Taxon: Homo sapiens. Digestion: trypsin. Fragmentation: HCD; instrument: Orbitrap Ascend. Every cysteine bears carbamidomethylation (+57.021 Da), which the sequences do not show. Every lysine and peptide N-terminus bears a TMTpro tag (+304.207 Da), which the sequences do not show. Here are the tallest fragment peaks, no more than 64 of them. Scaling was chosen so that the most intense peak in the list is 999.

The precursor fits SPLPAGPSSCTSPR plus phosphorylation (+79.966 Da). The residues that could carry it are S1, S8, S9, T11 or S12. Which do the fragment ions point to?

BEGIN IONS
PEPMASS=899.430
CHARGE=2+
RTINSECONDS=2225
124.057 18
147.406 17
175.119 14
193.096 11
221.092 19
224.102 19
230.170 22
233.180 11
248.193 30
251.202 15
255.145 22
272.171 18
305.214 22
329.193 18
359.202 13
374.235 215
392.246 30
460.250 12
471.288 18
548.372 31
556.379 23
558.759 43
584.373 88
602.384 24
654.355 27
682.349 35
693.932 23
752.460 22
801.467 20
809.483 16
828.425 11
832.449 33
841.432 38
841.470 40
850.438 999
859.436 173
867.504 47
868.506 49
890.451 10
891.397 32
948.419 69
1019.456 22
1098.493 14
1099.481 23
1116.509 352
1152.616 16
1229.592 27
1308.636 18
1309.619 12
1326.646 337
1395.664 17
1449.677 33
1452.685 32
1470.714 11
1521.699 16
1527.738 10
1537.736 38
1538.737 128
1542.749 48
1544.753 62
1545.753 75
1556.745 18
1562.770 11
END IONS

Modified at S1: S[+79.9663]PLPAGPSSCTSPR. S1 fits y9 at 948.419, y11 at 1116.509 and y13 at 1326.646; the alternative, S8, fails to. A modification at S1 accounts for y9 at 948.419, y11 at 1116.509 and y13 at 1326.646, whereas one at S9 does not. With the modification on S1 there is a fit to y9 at 948.419, y11 at 1116.509 and y13 at 1326.646; with it on T11 there is not.

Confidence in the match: secure
What each peak is: 175.119 [y1] | 272.171 [y2] | 359.202 [y3] | 460.250 [y4] | 891.397 [y8] | 948.419 [y9] | 1019.456 [y10] | 1116.509 [y11] | 558.759 [y11²⁺] | 1229.592 [y12] | 1326.646 [y13] | 682.349 [b3] | 850.438 [b5] | 255.145 [y2-NH3] | 1098.493 [y11-H2O] | 1099.481 [y11-NH3] | 1308.636 [y13-H2O] | 1309.619 [y13-NH3] | 471.288 [b2-H3PO4] | 584.373 [b3-H3PO4] | 752.460 [b5-H3PO4] | 809.483 [b6-H3PO4] | 654.355 [a3] | 305.214 [whole tag]